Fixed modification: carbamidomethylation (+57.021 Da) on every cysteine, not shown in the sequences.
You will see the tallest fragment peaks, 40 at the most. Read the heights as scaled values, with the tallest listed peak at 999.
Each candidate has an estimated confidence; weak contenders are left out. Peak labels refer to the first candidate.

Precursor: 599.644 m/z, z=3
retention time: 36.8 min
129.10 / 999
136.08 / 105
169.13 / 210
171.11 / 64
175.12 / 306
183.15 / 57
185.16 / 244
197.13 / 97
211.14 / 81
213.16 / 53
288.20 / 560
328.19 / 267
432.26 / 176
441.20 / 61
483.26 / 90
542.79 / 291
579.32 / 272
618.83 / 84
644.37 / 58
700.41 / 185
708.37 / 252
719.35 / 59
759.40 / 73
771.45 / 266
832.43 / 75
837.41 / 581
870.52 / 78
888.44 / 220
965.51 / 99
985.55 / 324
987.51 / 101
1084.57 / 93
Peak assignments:
- 175.12: y1 +R
- 288.20: y2 +L
- 432.26: y4 +GS
- 579.32: y5 +F
- 708.37: y6 +E
- 837.41: y7 +E
- 965.51: y8 +K
- 483.26: y8++
- 618.83: y11++ +SAL
- 719.35: b7
- 832.43: b8 +L
Match: M[+15.9949]DKAVSALKEEFGSLR - secure, 99%
PTMs: oxidation on M1
Chemical formula: C77H129N21O26S
Monoisotopic mass: 1795.9138 Da
Explained intensity: 39%
Species: Caulobacter vibrioides
Measured neutral mass: 1795.910 Da

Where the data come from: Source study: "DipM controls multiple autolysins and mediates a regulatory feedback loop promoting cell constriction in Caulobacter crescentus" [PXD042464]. Sampled organism(s): Caulobacter vibrioides. Sample details: strain: NA1000 derivative; material: cells; extract: anti-FLAG co-immunoprecipitation after formaldehyde crosslinking. Proteins were proteolysed with trypsin. Acquired on Q Exactive Plus with HCD.